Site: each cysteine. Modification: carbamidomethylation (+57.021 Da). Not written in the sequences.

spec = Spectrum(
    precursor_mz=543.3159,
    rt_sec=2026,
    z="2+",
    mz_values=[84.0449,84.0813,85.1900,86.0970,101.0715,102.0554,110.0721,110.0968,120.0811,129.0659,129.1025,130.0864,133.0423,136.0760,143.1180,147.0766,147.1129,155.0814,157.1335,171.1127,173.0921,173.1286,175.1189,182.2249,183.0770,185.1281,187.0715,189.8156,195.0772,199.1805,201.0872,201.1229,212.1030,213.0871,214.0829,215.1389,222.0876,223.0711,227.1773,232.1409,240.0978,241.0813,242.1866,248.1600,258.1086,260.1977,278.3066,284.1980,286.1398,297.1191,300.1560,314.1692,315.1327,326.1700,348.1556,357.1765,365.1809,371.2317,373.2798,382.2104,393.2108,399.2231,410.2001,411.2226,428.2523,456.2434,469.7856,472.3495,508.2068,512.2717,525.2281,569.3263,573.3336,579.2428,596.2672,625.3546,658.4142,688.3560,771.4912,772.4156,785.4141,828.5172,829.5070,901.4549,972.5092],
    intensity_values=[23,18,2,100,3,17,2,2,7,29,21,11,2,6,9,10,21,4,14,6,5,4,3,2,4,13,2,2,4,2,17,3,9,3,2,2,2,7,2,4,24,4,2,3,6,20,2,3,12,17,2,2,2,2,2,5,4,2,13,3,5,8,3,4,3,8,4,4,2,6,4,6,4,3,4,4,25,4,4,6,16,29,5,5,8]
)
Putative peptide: EQGLDAVILK
Match confidence: 99%
Chemical formula: C48H84N12O16; Calculated monoisotopic mass: 1084.6128 Da; From protein: Hsp90 protein (ANACAC_01070, B0MBQ0); Location: 487-496; Order not shown by the fragments: E1-Q2, D5-A6
Assignments: 84.0449 [immonium E-H2O]; 84.0813 [immonium K-NH3]; 86.0970 [immonium L/I]; 101.0715 [immonium Q]; 102.0554 [a1]; 129.1025 [y1-H2O]; 130.0864 [y1-NH3]; 143.1180 [internal-GL-CO]; 147.1129 [y1]; 171.1127 [internal-GL]; 187.0715 [internal-DA]; 199.1805 [internal-IL-CO]; 227.1773 [internal-IL]; 240.0978 [b2-H2O]; 241.0813 [b2-NH3]; 242.1866 [y2-H2O]; 258.1086 [b2]; 260.1977 [y2]; 284.1980 [internal-AVI]; 286.1398 [internal-GLD]; 297.1191 [b3-H2O]; 300.1560 [internal-LDA]; 315.1327 [b3]; 357.1765 [internal-GLDA]; 373.2798 [y3]; 399.2231 [internal-LDAV]; 410.2001 [b4-H2O]; 469.7856 [y9-H2O(2+)]; 472.3495 [y4]; 525.2281 [b5-H2O]; 596.2672 [b6-H2O]; 658.4142 [y6]; 771.4912 [y7]; 828.5172 [y8]
Looks chimeric with: IAEFLTYTK, 2+, precursor 543.30. Ions: 185.1281 [b2]; 248.1600 [y2]; 314.1692 [b3]; 411.2226 [y3]; 512.2717 [y4]; 625.3546 [y5]; 972.5092 [y8]

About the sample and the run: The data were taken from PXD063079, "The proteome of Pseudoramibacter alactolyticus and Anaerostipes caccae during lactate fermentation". The study's record names Anaerostipes caccae and Pseudoramibacter alactolyticus. Conditions of this sample: material: cells; time: mid-exponential phase. Proteins were subjected to digestion with trypsin. MS instrument: Q Exactive | fragmentation: HCD.